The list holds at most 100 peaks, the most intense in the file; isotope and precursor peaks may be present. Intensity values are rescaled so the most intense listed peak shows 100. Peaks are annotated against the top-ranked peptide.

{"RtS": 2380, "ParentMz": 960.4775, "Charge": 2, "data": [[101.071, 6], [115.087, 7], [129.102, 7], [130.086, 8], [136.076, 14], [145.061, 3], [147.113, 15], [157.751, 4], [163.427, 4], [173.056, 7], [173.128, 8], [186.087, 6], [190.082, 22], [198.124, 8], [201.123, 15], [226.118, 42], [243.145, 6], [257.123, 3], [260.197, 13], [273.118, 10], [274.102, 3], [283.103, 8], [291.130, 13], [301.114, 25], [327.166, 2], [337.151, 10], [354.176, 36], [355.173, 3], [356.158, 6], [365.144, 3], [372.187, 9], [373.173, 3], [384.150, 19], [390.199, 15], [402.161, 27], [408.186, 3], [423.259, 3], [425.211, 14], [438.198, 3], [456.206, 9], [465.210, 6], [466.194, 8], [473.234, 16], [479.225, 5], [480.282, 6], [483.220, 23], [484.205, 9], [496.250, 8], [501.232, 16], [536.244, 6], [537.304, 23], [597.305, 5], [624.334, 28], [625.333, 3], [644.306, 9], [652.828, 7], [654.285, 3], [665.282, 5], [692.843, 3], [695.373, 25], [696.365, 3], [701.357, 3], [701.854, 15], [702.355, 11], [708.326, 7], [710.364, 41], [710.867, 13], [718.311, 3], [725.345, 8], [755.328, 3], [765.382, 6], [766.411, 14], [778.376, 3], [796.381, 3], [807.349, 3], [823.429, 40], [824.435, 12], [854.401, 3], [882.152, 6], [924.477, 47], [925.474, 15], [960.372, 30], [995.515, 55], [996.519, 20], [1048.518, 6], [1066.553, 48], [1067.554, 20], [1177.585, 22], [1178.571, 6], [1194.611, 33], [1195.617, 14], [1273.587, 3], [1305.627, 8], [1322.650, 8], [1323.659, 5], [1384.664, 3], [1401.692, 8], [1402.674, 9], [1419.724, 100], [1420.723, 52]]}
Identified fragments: [(147.113, "y1+ +K"), (260.197, "y2+ +I"), (423.259, "y3+ +Y"), (480.282, "y4+ +G"), (537.304, "y5+ +G"), (624.334, "y6+ +S"), (695.373, "y7+ +A"), (766.411, "y8+ +A"), (823.429, "y9+ +G"), (924.477, "y10+ +T"), (995.515, "y11+ +A"), (1066.553, "y12+ +A"), (1194.611, "y13+ +Q"), (1419.724, "y15+ +PQ"), (710.364, "y15++"), (201.123, "b2+ +VT"), (373.173, "b4+ +N(+0.98)G"), (501.232, "b5+ +Q"), (854.401, "b8+ +PQQ"), (129.102, "y1-H2O+"), (130.086, "y1-NH3+"), (1177.585, "y13-NH3+"), (652.828, "y14-H2O++"), (701.357, "y15-H2O++"), (701.854, "y15-NH3++"), (765.382, "y16-H2O++"), (483.220, "b5-H2O+"), (484.205, "b5-NH3+"), (708.326, "b7-H2O+"), (173.128, "a2+"), (473.234, "a5+"), (145.061, "internal-SG"), (173.056, "internal-N(+0.98)G"), (186.087, "internal-GQ"), (198.124, "internal-QP-CO"), (226.118, "internal-QP"), (257.123, "internal-QQ"), (273.118, "internal-ASGG"), (274.102, "internal-TN(+0.98)G"), (301.114, "internal-N(+0.98)GQ"), (354.176, "internal-QPQ"), (365.144, "internal-SGGY"), (372.187, "internal-QAAT"), (402.161, "internal-TN(+0.98)GQ"), (425.211, "internal-PQQA"), (496.250, "internal-PQQAA"), (101.071, "Q immonium"), (136.076, "Y immonium"), (625.333, "y6+ 13C"), (702.355, "y15-NH3++ 13C"), (710.867, "y15++ 13C"), (824.435, "y9+ 13C"), (925.474, "y10+ 13C"), (996.519, "y11+ 13C"), (1067.554, "y12+ 13C"), (1195.617, "y13+ 13C"), (1420.723, "y15+ 13C")]
Hits:
#1 VTN(+0.98)GQPQQAATGAASGGYIK (prob. 0.95)
Modified residues: deamidation on N3
Precursor mass error: +1.0 ppm
Intensity explained: 78%
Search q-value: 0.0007
Source protein: Synaptosomal-associated protein (SNAP23, A0A287AHK8)
Organism: Sus scrofa

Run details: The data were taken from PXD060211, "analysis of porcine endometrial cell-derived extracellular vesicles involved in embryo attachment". Source organism: Sus scrofa domesticus. Sample conditions: strain: primary endometrial cells; material: extracellular vesicles from cell culture medium; medium: DMEM without fetal bovine serum. Proteins were digested with trypsin. The peptides were measured on Q Exactive.